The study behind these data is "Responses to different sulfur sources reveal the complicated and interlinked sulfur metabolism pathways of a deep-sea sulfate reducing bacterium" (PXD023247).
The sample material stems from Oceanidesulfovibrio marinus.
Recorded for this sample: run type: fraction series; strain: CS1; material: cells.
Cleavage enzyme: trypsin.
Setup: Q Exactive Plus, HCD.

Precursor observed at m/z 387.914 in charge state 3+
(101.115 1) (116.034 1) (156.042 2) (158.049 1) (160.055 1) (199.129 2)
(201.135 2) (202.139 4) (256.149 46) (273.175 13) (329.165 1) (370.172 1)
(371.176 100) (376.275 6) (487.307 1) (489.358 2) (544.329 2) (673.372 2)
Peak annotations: 376.275 y1; 489.358 y2; 487.307 b3; 544.329 b4; 673.372 b5
Rank 1: (tmt)-SLGGEIK(tmt) (prob. 0.90)
Calculated mass: 1160.7171 Da; Matched intensity: 6%; Bond coverage: 4 of 6; Source protein: Multidrug transporter (DQK91_16395, A0A6P1ZCX5); Residues: 77-83; Precursor neutral mass: 1160.720 Da; Order taken from the database: S1-G3